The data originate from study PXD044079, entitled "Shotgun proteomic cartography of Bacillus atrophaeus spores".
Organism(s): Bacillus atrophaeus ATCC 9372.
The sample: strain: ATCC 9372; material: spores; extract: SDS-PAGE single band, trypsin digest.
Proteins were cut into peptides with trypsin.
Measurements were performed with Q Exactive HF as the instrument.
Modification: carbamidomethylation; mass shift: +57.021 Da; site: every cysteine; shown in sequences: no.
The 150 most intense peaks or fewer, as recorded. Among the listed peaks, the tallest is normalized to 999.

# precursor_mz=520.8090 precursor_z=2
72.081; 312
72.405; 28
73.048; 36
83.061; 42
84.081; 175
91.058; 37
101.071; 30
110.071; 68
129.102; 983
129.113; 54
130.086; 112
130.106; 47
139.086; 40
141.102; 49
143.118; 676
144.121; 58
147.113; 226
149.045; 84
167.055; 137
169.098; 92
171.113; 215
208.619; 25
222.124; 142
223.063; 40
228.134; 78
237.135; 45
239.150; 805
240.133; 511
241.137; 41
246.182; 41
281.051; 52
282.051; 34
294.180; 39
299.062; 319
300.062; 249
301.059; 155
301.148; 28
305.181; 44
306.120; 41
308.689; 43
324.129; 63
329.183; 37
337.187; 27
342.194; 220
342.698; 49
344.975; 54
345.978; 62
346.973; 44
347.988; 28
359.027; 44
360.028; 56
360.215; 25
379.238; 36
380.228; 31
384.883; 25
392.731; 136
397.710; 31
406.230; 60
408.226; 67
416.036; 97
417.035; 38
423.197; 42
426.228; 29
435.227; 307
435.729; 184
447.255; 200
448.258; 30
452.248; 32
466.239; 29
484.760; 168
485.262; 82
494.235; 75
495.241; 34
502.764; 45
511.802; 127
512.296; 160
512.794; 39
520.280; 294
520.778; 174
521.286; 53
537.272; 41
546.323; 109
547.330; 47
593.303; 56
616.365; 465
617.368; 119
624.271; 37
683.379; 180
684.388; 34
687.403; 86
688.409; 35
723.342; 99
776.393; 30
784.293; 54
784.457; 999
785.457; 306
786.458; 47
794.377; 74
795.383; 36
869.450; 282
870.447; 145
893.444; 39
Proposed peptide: QKPAPLTSAK
Confidence: firm
PTMs: none
Calculated monoisotopic mass: 1039.6026 Da
Bonds covered: 6 of 9
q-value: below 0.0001
Protein's organism: Bacillus atrophaeus
Residues the ladder does not order: Q1-K2, P5-L6, S8-A9
Identified fragments:
- 84.08: immonium K-NH3
- 101.07: a1
- 129.10: y1-H2O
- 130.09: y1-NH3
- 130.11: y1-H2O 13C
- 147.11: y1
- 239.15: b2-H2O
- 240.13: b2-NH3
- 241.14: b2-NH3 13C
- 305.18: y3
- 308.69: y6^2+
- 337.19: b3-NH3
- 392.73: y8^2+
- 406.23: y4
- 408.23: b4-NH3
- 511.80: parent-H2O^2+
- 512.30: parent-NH3^2+
- 512.79: parent-NH3^2+ 13C
- 616.37: y6
- 617.37: y6 13C
- 687.40: y7
- 688.41: y7 13C
- 784.46: y8
- 785.46: y8 13C
- 786.46: y8 13C2
Probably co-isolated: AVGEHVSNVK [z=2] - b2 171.11, b3 228.13, y2 246.18, y4 447.26, b5 494.24, y5 546.32, b6 593.30, y6 683.38, b8 794.38, y8 869.45, b9 893.44